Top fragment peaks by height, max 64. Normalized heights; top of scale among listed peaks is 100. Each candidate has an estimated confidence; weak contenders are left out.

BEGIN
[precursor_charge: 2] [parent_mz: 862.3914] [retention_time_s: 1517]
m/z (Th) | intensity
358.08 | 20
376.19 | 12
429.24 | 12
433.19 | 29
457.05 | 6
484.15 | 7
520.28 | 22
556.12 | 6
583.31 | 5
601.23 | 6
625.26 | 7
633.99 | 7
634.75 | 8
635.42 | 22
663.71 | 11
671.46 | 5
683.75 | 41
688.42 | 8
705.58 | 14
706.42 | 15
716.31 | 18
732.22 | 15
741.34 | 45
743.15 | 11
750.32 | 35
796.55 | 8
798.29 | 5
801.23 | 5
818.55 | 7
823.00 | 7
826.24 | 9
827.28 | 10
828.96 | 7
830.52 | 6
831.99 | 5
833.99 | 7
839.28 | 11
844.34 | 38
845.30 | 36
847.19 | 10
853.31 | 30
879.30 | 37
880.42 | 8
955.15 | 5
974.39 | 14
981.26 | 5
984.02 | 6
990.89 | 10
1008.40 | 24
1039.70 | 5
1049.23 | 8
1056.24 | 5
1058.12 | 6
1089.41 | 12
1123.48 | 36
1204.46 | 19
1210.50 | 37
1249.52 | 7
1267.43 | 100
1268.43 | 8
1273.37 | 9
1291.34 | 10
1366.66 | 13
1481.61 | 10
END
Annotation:
358.08	b3
376.19	y1
429.24	a4
433.19	y2
457.05	b4
520.28	y3
583.31	b6-H2O
601.23	b6
625.26	y10-H2O++
635.42	y4
683.75	y11++
716.31	b7
741.34	y12++
750.32	y5
827.28	b8-H2O
853.31	precursor-H2O++
879.30	y6
880.42	y6 13C
974.39	b9
1008.40	y7
1089.41	b10
1123.48	y8
1204.46	b11
1210.50	y9
1249.52	y10-H2O
1267.43	y10
1268.43	y10 13C
1273.37	b12-H2O
1291.34	b12
1366.66	y11
1481.61	y12
Proposed peptides:
1) IEDVGSDEEDDSGK[+229.1629] | 99%
Modified residues: a TMT 6/10/11-plex tag on K14 | Share of listed intensity explained: 68% | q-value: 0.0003 | Order not fixed by the main ion series: I1-E2

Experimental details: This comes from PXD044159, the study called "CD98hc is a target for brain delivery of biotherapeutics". Taxon: Homo sapiens. Enzymatic digestion was performed using trypsin. MS2 spectra: CID, acquired on Orbitrap Fusion. Fragments were measured at unit resolution, so match them within 0.5 m/z.